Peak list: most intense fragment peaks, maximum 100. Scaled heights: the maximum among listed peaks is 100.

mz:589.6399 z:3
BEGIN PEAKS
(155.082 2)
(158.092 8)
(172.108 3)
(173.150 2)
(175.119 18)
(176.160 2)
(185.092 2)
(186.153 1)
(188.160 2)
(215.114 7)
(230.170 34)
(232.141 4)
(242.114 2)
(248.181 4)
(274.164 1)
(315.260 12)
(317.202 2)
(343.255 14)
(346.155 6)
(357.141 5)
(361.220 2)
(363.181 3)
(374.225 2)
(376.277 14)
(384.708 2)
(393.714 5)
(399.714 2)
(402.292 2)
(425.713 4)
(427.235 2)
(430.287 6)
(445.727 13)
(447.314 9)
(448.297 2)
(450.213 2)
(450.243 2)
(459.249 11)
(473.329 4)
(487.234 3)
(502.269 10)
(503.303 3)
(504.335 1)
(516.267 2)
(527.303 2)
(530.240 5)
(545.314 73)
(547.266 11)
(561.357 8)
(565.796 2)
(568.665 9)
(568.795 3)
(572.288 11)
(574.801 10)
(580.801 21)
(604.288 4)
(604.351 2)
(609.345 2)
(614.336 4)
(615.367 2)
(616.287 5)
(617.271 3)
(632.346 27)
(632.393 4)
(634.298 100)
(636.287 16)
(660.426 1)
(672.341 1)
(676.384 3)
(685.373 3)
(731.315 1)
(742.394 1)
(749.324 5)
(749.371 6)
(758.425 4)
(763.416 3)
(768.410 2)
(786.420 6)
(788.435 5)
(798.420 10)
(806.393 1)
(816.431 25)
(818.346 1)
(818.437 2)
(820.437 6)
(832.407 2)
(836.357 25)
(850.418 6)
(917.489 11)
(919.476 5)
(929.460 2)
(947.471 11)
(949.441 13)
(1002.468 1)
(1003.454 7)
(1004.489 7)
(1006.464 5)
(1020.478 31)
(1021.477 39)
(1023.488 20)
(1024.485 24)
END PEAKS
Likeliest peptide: (+229.16)-SGM(+15.99)DLTPGSDNAK(+229.16) - fairly high
Share of listed intensity explained: 22% | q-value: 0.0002 | From protein: RCG46046 (Astn1, A6ID38) | Organism: Rattus norvegicus | Precursor neutral mass: 1765.898 Da
Fragment ions: {"230.170": "whole tag", "636.287": "b4", "376.277": "y1", "947.471": "b7", "459.249": "y7++", "572.288": "b4-CH4SO", "917.489": "y7", "447.314": "y2", "561.357": "y3", "1004.489": "b8", "430.287": "y2-NH3", "749.371": "b5", "786.420": "b6-CH4SO", "850.418": "b6", "820.437": "y6", "919.476": "a7", "676.384": "y4", "763.416": "y5", "685.373": "b5-CH4SO", "929.460": "b7-H2O", "450.243": "y7-H2O++", "317.202": "b1", "832.407": "b6-H2O", "374.225": "b2"}
Looks chimeric with: (+229.16)-LSDSPSMGR/2 at m/z 589.81, with y1 175.119, y2 232.141, y3 363.181, y4 450.213, b3 545.314, y5 547.266, b4 632.346, y6 634.298, y7 749.324, b6 816.431, y8 836.357

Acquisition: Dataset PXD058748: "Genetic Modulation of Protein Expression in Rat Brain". In terms of species, the sample is from Rattus norvegicus. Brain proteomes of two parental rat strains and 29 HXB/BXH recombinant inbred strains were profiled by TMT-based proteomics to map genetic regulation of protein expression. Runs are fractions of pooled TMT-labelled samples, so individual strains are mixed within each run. Experimental condition: material: whole brain. Digestion of the proteins employed trypsin. The instrument in this experiment was Orbitrap Fusion; ions were fragmented by HCD.